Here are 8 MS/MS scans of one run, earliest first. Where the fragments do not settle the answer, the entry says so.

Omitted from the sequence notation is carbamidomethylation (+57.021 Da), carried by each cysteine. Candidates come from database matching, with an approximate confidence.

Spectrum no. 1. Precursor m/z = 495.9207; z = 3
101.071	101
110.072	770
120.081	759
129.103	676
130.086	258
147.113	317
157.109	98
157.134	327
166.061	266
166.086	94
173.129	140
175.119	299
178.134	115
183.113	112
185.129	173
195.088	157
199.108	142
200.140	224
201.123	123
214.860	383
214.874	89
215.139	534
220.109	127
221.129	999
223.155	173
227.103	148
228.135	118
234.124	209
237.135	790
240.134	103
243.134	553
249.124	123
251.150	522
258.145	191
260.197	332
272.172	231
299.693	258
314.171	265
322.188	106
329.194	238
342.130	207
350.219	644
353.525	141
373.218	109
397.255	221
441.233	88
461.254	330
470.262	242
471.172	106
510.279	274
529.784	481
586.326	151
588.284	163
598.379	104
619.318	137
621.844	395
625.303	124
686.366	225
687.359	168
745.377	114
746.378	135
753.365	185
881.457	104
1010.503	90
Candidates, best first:
1. TFNLEKQN(+0.98)HTPR	98%
PTMs: deamidation on N8
Formula: C64H100N20O21
Monoisotopic mass: 1484.7372 Da
Intensity explained: 27%
From protein: Non-POU domain-containing octamer-binding protein (NONO, Q15233)
Order not shown by the fragments: T1-F2, N3-L4
Ion assignments: 101.071 is imm(Q), 110.072 is imm(H), 120.081 is imm(F), 157.109 is y1-18, 175.119 is y1, 221.129 is a2, 249.124 is b2, 272.172 is y2, 373.218 is y3, 441.233 is y7^2+, 510.279 is y4, 619.318 is y10^2+, 625.303 is y5, 753.365 is y6, 881.457 is y7, 1010.503 is y8

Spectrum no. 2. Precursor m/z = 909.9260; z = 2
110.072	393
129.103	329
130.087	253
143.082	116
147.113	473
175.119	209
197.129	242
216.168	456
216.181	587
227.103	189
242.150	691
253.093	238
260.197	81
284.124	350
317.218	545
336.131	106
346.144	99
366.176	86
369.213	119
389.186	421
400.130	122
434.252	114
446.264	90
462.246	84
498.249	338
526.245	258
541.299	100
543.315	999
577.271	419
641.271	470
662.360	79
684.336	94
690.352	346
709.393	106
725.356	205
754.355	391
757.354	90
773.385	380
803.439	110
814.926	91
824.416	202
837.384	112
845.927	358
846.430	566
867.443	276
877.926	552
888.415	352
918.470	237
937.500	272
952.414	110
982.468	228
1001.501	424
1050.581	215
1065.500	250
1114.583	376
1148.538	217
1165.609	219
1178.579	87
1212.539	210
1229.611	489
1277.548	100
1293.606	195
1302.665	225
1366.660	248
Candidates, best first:
1. AAVM(+15.99)HDILDM(+31.99)MPEGIK	60%
2. AAVM(+15.99)HDILDMM(+31.99)PEGIK	30%
The doubt is over which residue is modified.
Ion assignments for the leading candidate: 110.072 is imm(H), 129.103 is y1-18, 130.087 is y1-17, 143.082 is b2, 147.113 is y1, 242.150 is b3, 260.197 is y2, 284.124 is int PEG, 317.218 is y3, 366.176 is int HDI, 389.186 is b4, 400.130 is int M(+15.99)HD, 446.264 is y4, 462.246 is b5-64, 498.249 is a5, 526.245 is b5, 543.315 is y5, 577.271 is b6-64, 641.271 is b6, 754.355 is b7, 803.439 is b8-64, 837.384 is y7, 867.443 is b8, 877.926 is p-64^2+, 918.470 is b9-64, 952.414 is y8, 982.468 is b9, 1065.500 is y9, 1178.579 is y10, 1212.539 is b11-64, 1293.606 is y11

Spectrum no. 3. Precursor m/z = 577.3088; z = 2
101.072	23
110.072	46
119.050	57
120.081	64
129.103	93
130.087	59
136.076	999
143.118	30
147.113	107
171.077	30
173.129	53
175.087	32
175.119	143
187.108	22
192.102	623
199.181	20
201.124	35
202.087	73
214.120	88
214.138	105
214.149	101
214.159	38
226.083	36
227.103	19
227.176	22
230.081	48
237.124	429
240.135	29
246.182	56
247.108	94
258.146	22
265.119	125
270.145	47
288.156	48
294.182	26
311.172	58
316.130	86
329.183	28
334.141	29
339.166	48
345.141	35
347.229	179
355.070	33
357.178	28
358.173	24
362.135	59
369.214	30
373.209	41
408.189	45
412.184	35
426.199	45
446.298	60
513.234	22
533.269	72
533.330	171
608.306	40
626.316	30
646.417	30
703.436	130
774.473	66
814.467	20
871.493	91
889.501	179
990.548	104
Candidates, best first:
1. YTS(+27.99)AGISVTVK	90%
PTMs: formylation on S3
Formula: C51H84N12O18
Monoisotopic mass: 1152.6027 Da
Intensity explained: 60%
From protein: High affinity immunoglobulin gamma Fc receptor I (FCGR1A, P12314)
Order not shown by the fragments: none
Ion assignments: 129.103 is y1-18, 130.087 is y1-17, 136.076 is imm(Y), 147.113 is y1, 173.129 is int IS-28, 187.108 is int SV, 201.124 is int IS, 237.124 is a2, 240.135 is int GIS-18, 246.182 is y2, 247.108 is b2-18, 258.146 is int GIS, 265.119 is b2, 270.145 is int SVT-18, 288.156 is int SVT, 329.183 is int AGIS, 345.141 is int TS(+27.99)AG, 347.229 is y3, 357.178 is int S(+27.99)AGI, 362.135 is b3-18, 446.298 is y4, 533.330 is y5, 646.417 is y6, 703.436 is y7, 774.473 is y8, 871.493 is y9-18, 889.501 is y9, 990.548 is y10

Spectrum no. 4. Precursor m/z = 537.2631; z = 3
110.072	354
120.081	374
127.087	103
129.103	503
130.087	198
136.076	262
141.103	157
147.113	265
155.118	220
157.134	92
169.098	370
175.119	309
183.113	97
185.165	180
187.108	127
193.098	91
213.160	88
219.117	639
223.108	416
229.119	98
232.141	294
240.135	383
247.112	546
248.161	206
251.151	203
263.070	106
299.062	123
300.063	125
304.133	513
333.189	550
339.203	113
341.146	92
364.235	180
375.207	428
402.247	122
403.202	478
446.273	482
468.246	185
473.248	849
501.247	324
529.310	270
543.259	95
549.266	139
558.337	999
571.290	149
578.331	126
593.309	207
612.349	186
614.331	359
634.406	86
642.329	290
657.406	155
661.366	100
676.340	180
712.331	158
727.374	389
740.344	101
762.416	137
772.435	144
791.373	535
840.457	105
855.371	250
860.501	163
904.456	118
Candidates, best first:
1. M(+15.99)VGVPAALDMM(+31.99)LTGR	55%
2. M(+15.99)VGVPAALDM(+31.99)MLTGR	35%
The doubt is over which residue is modified.
From protein: Trifunctional enzyme subunit alpha, mitochondrial (HADHA, P40939)
Ion assignments for the leading candidate: 175.119 is y1, 183.113 is b2-64, 219.117 is a2, 232.141 is y2, 240.135 is b3-64, 247.112 is b2, 304.133 is b3, 333.189 is y3, 339.203 is b4-64, 375.207 is a4, 403.202 is b4, 446.273 is y4, 468.246 is int PAALD, 571.290 is b6, 578.331 is b7-64, 614.331 is a7, 642.329 is b7, 740.344 is y6, 855.371 is y7

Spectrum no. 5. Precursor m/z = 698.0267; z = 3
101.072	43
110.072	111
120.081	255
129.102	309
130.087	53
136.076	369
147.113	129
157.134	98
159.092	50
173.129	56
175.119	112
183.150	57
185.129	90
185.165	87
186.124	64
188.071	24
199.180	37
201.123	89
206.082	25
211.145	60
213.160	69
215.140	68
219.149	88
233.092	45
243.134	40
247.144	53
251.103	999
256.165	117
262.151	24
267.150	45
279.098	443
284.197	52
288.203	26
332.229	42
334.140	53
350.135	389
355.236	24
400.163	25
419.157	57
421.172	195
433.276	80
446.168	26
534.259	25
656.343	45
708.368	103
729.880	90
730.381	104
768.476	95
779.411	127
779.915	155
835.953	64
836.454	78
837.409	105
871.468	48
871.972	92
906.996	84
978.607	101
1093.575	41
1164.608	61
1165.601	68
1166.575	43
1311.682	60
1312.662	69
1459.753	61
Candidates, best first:
1. DYAAIVFFANNRFETGKK selected as M+1	99%
PTMs: none
Formula: C97H143N25O27
Monoisotopic mass: 2090.0585 Da
Intensity explained: 75%
Order not shown by the fragments: D1-Y2, N10-E14, G16-K17
Ion assignments: 120.081 is imm(F), 129.102 is y1-18, 130.087 is y1-17, 136.076 is imm(Y), 147.113 is y1, 157.134 is int AI-28, 185.129 is int AI, 185.165 is int IV-28, 186.124 is int GK, 213.160 is int IV, 219.149 is int VF-28, 247.144 is int VF, 251.103 is a2, 256.165 is int AAI, 279.098 is b2, 284.197 is int AIV, 332.229 is y3, 350.135 is b3, 355.236 is int AAIV, 421.172 is b4, 433.276 is y4, 534.259 is b5, 656.343 is y11^2+, 729.880 is y12^2+, 730.381 is y12^2+ M+1, 779.411 is y13^2+, 779.915 is y13^2+ M+1, 835.953 is y14^2+, 836.454 is y14^2+ M+1, 871.468 is y15^2+, 871.972 is y15^2+ M+1, 906.996 is y16^2+, 1093.575 is y9, 1164.608 is y10, 1311.682 is y11

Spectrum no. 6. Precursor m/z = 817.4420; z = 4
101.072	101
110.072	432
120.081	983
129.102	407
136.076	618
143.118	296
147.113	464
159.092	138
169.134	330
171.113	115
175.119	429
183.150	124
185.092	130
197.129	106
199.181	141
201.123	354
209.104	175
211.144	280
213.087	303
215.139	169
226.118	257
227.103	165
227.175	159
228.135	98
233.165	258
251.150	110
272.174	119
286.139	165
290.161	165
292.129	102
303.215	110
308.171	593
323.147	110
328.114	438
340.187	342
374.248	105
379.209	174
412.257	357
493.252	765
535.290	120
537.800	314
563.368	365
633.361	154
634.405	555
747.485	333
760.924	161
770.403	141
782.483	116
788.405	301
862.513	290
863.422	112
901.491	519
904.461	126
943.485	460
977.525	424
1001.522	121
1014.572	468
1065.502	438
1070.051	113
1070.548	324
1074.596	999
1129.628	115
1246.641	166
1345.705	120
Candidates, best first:
1. AVHANPPTLLLPVAHM(+15.99)LEVGDPDDLAFLRK selected as M+1	98%
PTMs: oxidation on M16
Formula: C148H237N39O42S
Monoisotopic mass: 3264.7329 Da
Intensity explained: 67%
From protein: Mannosyl-oligosaccharide glucosidase (MOGS, Q13724)
Order not shown by the fragments: A1-V2, P6-T8, P12-E18, G20-D21, P22-D23, F27-L28
Ion assignments: 110.072 is imm(H), 120.081 is imm(F), 129.102 is y1-18, 143.118 is a2, 147.113 is y1, 169.134 is int PV-28, 171.113 is b2, 183.150 is int LP-28, 185.092 is int DP-28, 197.129 is int PV, 199.181 is int LL-28, 209.104 is int HA, 211.144 is int LP, 213.087 is int DP, 215.139 is int TL, 227.175 is int LL, 286.139 is int EVG, 290.161 is b3-18, 303.215 is y2, 308.171 is b3, 323.147 is int HAN, 328.114 is int DPD, 374.248 is y6^2+, 379.209 is b4, 493.252 is b5, 537.800 is y9^2+, 563.368 is y4, 634.405 is y5, 747.485 is y6, 788.405 is b8, 862.513 is y7, 901.491 is b9, 1014.572 is b10, 1070.051 is y19^2+, 1070.548 is y19^2+ M+1, 1074.596 is y9, 1246.641 is y11, 1345.705 is y12

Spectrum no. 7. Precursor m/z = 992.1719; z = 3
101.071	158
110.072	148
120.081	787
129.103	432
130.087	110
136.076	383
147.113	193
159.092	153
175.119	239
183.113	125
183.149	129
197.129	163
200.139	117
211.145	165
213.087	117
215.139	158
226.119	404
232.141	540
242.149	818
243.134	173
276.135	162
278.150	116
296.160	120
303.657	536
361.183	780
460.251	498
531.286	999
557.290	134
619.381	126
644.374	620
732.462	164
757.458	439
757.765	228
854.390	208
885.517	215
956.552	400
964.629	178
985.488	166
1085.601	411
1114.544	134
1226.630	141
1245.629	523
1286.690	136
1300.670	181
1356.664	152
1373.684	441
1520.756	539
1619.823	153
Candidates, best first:
1. ELGEKADELQLQVFQCEAQLLAVEGR selected as M+1	99%
PTMs: only the fixed ones
Formula: C128H209N35O44S
Monoisotopic mass: 2972.4913 Da
Intensity explained: 69%
From protein: Caspase recruitment domain-containing protein 9 (CARD9, Q9H257)
Order not shown by the fragments: E1-L2, G3-K5, A6-L9, Q10-L11
Ion assignments: 101.071 is imm(Q), 120.081 is imm(F), 175.119 is y1, 200.139 is int KA, 215.139 is a2, 232.141 is y2, 242.149 is int LQ, 243.134 is b2, 276.135 is int FQ, 361.183 is y3, 460.251 is y4, 531.286 is y5, 557.290 is b5, 644.374 is y6, 757.458 is y7, 854.390 is b8-18, 885.517 is y8, 956.552 is y9, 985.488 is b9, 1085.601 is y10, 1226.630 is b11, 1245.629 is y11, 1356.664 is y12-17, 1373.684 is y12, 1520.756 is y13, 1619.823 is y14

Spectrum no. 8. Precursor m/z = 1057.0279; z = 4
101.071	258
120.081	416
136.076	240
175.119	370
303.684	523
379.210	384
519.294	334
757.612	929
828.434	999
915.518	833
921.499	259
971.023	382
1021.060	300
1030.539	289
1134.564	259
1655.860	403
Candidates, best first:
1. FTGAGILAM(+15.99)ANAGPDTN(+0.98)GSQFFVTLAPTQWLDGKHTIFGR	40%
2. FTGAGILAM(+15.99)ANAGPDTNGSQFFVTLAPTQWLDGKHTIFGR selected as M+1	15%
A deamidated peptide is hard to tell from a heavier isotope of the unmodified one.
Ion assignments for the leading candidate: 101.071 is imm(Q), 120.081 is imm(F), 175.119 is y1, 379.210 is y3, 828.434 is y14^2+, 915.518 is y8, 971.023 is y17^2+, 1030.539 is y9, 1134.564 is b12, 1655.860 is y14

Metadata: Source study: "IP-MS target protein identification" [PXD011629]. Monoclonal antibodies were used to immunoprecipitate their target proteins from cell culture extracts, maize or zebrafish tissue lysates. The specific bands, identified by comparison with a negative antibody control on SDS-PAGE and Western blot, were excised and analysed by LC-MS/MS to identify the antigen. Conditions of this sample: material: SDS-PAGE gel band of immunoprecipitate; treatment: immunoprecipitation with monoclonal antibody; extract: antibody pull-down, in-gel digest. Protease for the digest: trypsin. How were the ions fragmented? By HCD.